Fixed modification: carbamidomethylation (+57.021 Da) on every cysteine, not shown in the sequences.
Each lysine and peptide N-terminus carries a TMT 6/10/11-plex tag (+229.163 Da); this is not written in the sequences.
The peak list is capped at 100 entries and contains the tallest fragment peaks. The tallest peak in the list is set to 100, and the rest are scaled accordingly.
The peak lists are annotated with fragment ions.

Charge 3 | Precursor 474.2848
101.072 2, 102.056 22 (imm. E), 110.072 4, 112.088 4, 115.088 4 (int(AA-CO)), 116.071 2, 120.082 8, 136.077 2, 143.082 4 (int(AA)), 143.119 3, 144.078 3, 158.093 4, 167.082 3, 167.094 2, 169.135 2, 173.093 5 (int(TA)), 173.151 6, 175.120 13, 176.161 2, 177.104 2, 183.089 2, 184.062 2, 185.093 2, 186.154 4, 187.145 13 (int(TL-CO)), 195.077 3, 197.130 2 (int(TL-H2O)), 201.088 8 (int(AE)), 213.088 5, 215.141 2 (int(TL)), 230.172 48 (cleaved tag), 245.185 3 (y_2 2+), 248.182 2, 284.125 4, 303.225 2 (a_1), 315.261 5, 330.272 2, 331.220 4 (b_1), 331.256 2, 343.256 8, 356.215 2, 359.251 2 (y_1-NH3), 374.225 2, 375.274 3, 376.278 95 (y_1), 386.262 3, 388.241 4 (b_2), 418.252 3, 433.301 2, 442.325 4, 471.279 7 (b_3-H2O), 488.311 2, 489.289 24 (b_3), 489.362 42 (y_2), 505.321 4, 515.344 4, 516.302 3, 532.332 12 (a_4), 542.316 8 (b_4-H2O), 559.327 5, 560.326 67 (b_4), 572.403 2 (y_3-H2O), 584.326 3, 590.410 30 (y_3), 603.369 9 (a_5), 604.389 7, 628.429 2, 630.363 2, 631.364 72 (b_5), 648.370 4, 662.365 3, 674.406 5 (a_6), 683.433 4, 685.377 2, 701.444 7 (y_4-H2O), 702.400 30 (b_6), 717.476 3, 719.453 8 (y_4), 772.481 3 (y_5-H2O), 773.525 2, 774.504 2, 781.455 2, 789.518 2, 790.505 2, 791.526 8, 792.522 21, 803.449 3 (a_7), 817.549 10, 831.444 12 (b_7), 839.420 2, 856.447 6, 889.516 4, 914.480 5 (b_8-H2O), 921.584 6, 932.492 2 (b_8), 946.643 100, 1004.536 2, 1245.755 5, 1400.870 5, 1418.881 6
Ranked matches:
#1 TGTAAAETLK - 0.99
Mods: only the fixed ones
Chemical formula: C56[13C]8H111N13[15N]2O20
Monoisotopic mass: 1419.8339 Da
Precursor mass error: -0.9 ppm
Explained intensity: 62%
Backbone bonds with an ion: 9 of 9
Source protein: RNA polymerase-binding transcription factor DksA (dksA1, Q0KF75)
Position in protein: 14-23
Order taken from the database: none

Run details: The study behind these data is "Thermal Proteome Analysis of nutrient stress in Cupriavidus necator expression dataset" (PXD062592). This one is from Cupriavidus necator H16. Conditions of this sample: strain: H16; material: cells. The protease here was trypsin. These spectra were measured on Q Exactive. Multiply charged fragments may be listed at their singly charged m/z, since the data were charge-deconvoluted.